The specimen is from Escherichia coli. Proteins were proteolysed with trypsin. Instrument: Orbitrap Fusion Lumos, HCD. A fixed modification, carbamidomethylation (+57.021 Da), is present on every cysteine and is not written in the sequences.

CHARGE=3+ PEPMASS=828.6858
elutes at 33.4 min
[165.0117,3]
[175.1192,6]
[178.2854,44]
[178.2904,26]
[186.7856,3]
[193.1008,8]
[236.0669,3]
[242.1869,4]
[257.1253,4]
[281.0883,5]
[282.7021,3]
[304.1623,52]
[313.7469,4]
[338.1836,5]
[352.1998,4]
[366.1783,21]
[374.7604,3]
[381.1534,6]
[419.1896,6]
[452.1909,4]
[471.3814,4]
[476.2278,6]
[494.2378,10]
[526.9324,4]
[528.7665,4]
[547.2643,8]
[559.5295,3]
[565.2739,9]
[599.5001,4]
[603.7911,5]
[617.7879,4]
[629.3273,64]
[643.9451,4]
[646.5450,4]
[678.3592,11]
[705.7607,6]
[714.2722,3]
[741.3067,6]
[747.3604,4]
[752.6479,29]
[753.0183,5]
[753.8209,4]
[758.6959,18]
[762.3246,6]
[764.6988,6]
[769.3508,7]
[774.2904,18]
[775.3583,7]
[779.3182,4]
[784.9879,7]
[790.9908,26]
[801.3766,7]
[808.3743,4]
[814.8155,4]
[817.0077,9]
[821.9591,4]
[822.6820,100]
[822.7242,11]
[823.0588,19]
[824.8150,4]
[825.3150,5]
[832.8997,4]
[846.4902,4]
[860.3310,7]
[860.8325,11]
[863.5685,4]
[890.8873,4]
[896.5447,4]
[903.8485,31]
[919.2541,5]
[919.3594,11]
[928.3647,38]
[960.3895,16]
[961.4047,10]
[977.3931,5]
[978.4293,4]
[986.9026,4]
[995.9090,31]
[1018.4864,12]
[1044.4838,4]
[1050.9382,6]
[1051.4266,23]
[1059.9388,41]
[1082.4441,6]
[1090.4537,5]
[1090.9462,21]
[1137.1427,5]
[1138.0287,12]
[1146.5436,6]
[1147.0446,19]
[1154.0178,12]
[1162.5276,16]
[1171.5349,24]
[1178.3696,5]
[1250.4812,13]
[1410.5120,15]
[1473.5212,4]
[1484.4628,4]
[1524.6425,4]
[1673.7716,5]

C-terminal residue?
R, arginine.

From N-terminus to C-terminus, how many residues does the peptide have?
Residues: 21.

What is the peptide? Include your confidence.
LN[Deamidated]HQAISATHCCECGDPIDER - 95%

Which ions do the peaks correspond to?
y1 at 175.1192, y2 at 304.1623, a3 at 338.1836, b3 at 366.1783, int N[Deamidated]HQ at 381.1534, y3 at 419.1896, int N[Deamidated]HQA at 452.1909, b4-H2O at 476.2278, b4 at 494.2378, b10-H2O++ at 528.7665, b5-H2O at 547.2643, b5 at 565.2739, b11++ at 617.7879, y5 at 629.3273, b6 at 678.3592, y11++ at 705.7607, y19+++ at 752.6479, b13++ at 762.3246, y12++ at 774.2904, y20+++ at 790.9908, y7 at 801.3766, prec-H2O+++ at 822.6820, y13++ at 824.8150, y13++ isotope at 825.3150, y14++ at 860.3310, y14++ isotope at 860.8325, y15++ at 903.8485, b16-H2O++ at 919.3594, b16++ at 928.3647, y16++ at 960.3895, y8 at 961.4047, y17-H2O++ at 986.9026, y17++ at 995.9090, y18-H2O++ at 1050.9382, y18-NH3++ at 1051.4266, y18++ at 1059.9388, y9 at 1090.4537, b19++ at 1090.9462, y10 at 1250.4812, y11 at 1410.5120